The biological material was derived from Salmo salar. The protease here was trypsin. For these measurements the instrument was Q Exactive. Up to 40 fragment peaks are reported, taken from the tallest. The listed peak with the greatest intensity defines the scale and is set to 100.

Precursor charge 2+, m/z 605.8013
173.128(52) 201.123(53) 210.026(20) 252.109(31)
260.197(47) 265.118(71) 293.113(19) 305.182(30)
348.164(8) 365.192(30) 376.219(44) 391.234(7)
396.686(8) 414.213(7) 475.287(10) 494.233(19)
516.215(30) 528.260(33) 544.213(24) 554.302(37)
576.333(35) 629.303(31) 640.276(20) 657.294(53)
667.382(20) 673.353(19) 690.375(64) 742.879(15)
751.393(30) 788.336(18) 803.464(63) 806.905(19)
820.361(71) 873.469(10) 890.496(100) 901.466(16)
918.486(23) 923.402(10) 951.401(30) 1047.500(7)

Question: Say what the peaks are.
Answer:
260.197 y2 +IK
391.234 y3 +M
554.302 y4 +Y
667.382 y5 +L
918.486 y7 +NH
293.113 b2 +YE
544.213 b4 +NH
657.294 b5 +L
820.361 b6 +Y
951.401 b7 +M
901.466 y7-NH3
640.276 b5-NH3
265.118 a2
516.215 a4
629.303 a5
923.402 a7
365.192 int. NHL
414.213 int. HLY
494.233 int. ENHL

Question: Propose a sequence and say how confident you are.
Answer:
* YENHLYMIK | high

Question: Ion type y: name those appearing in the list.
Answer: y2, y3, y4, y5 and y7.

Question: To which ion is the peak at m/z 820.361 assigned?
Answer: m/z 820.361: b6, the first 6 residues (YENHLY), charge 1+.